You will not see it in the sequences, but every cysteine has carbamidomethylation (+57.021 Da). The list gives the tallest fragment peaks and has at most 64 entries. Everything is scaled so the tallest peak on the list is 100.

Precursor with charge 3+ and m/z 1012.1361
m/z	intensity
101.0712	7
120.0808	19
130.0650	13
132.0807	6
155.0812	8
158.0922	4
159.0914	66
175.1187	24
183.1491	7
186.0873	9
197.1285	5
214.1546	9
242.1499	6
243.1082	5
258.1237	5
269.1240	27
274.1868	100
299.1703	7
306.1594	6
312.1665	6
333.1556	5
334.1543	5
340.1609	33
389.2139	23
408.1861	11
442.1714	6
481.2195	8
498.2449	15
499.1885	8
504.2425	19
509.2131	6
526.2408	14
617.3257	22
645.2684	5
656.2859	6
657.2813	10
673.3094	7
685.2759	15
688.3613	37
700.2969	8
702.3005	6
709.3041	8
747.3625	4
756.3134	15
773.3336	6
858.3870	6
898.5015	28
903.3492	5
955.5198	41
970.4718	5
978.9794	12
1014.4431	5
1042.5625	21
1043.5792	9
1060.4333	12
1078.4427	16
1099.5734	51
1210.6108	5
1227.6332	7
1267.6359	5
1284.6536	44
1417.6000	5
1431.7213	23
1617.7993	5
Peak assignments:
mz,ion
175.1187,y1
274.1868,y2
389.2139,y3
504.2425,y4
617.3257,y5
688.3613,y6
898.5015,y8
955.5198,y9
1099.5734,y11
1227.6332,y12
1284.6536,y13
1431.7213,y14
1617.7993,y15
978.9794,y19²⁺
242.1499,b2
299.1703,b3
702.3005,b6
773.3336,b7
1078.4427,b10
1417.6000,b14
158.0922,y1-NH3
1210.6108,y12-NH3
1267.6359,y13-NH3
970.4718,y19-NH3²⁺
442.1714,b4-NH3
685.2759,b6-NH3
756.3134,b7-NH3
903.3492,b8-NH3
1014.4431,b10-CH4SO
1060.4333,b10-H2O
101.0712,a1
214.1546,a2
155.0812,int(PG)
186.0873,int(NA)
243.1082,int(GNA)
258.1237,int(WA)
269.1240,int(PGN)
306.1594,int(WF-CO)
333.1556,int(FGQ)
334.1543,int(WF)
340.1609,int(APGN)
526.2408,int(PGNAW)
673.3094,int(PGNAWF)
120.0808,immonium F
159.0914,immonium W
Candidates, best first: {"QLGCGWAM(ox)SAPGNAWFGQGSGPIALDDVR": "99%"}
Theoretical neutral mass: 3033.3862 Da
Precursor error: +0.1 ppm
Bond coverage: 18 of 28
From protein: Scavenger receptor cysteine-rich domain-containing protein DMBT1 (DMBT1, Q9UGM3)
Location: 142-170
Protein's organism: Homo sapiens
Measured neutral mass: 3033.386 Da
Order not shown by the fragments: Q1-L2, C4-W6, M8-A10, P11-A14, G19-S20, P22-I23

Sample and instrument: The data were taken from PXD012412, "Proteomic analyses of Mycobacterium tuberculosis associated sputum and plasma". Species in the dataset: Mycobacterium tuberculosis and Homo sapiens. Sample conditions: extract: FASP tryptic digest. The digesting enzyme was trypsin. Tandem mass spectra were obtained on Q Exactive by means of HCD fragmentation.